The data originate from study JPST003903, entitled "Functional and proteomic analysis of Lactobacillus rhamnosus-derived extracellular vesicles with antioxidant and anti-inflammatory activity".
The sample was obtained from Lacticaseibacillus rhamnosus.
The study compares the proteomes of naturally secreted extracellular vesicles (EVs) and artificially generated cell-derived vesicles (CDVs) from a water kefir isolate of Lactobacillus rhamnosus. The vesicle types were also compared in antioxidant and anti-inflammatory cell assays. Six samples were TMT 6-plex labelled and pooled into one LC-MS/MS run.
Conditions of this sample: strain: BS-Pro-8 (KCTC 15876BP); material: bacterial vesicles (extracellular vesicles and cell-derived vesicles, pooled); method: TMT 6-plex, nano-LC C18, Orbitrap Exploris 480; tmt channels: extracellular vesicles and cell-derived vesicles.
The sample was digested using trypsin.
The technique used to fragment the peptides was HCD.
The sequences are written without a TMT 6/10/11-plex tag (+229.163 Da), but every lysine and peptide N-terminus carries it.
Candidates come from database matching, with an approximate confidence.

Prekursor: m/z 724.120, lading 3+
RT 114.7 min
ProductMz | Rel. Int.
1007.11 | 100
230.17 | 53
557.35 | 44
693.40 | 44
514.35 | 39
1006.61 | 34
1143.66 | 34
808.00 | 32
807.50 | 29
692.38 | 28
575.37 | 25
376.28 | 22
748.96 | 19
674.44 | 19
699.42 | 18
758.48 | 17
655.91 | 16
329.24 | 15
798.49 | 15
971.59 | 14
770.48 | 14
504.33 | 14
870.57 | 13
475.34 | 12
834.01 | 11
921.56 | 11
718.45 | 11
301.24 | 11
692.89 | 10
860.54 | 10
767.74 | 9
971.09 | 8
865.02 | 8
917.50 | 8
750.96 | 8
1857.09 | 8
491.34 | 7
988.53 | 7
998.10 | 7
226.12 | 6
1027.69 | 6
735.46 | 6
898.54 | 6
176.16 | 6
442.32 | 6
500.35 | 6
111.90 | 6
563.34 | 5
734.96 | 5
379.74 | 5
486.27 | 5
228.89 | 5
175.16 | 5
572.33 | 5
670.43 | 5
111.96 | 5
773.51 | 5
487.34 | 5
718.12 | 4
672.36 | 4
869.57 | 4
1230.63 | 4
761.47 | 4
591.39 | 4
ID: VLDLKPGESVVAQK (99%)
Calculated monoisotopic mass: 2169.3341 Da; Intensity explained: 53%; Cleavages seen: 12 of 13; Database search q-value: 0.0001; Source protein: 3-hydroxyacyl-[acyl-carrier-protein] dehydratase (fabZ, A0A0D6U5M7); Neutral mass: 2169.338 Da; Residues whose order the peaks leave open: P6-G7
Annotation:
tag ion 230.17
b3 557.35
b5(2+) 514.35
y9 1143.66
y11(2+) iso1 808.00
y11(2+) 807.50
y3 575.37
y1 376.28
b10(2+) 748.96
y4 674.44
b9(2+) 699.42
b8(2+) 655.91
b1 329.24
b11(2+) 798.49
y2 504.33
b12(2+) 834.01
y13(2+) 921.56
prec-17(3+) 718.45
a1 301.24
y6 860.54
y12(2+) 865.02
y10(2+) 750.96
b5 1027.69
b2 442.32
y9(2+) 572.33
b4 670.43
y5 773.51
prec-18(3+) 718.12
b7(2+) 591.39